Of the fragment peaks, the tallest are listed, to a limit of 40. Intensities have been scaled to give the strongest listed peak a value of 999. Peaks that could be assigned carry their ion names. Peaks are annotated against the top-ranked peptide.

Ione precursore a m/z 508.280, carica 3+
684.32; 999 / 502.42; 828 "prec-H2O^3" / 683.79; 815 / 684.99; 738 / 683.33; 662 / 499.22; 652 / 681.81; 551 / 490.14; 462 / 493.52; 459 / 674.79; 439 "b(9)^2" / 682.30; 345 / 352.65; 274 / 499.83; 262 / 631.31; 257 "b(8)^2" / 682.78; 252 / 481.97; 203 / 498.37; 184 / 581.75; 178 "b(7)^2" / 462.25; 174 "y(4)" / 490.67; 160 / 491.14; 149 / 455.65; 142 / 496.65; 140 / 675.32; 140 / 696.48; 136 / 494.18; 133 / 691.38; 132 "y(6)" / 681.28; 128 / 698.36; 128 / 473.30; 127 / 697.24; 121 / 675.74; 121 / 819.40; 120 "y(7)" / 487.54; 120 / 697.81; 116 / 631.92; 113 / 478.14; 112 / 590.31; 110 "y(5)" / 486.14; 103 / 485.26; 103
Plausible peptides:
1. [TMTpro]-RNEQTQTVSR, probability 99%
Modified residues: a TMTpro tag on the N-terminus | Elemental formula: C55[13C]7H108N20[15N]2O22 | Backbone bonds with an ion: 7 of 9 | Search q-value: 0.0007 | Source protein: Transcriptional regulator, GntR family (KY5_3710c, A0A291QAY7) | Protein's organism: Streptomyces formicae | Observed mass: 1521.818 Da | Residues the ladder does not order: R1-E3

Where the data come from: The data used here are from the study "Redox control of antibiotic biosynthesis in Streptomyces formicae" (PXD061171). The specimen is from Streptomyces formicae. The sample: material: whole-cell biomass; medium: SFM agar; time: 5 days growth. The proteins were cleaved with trypsin. Mass spectrometer Orbitrap Eclipse, fragmentation CID. Fragments were measured at unit resolution, so match them within 0.5 m/z.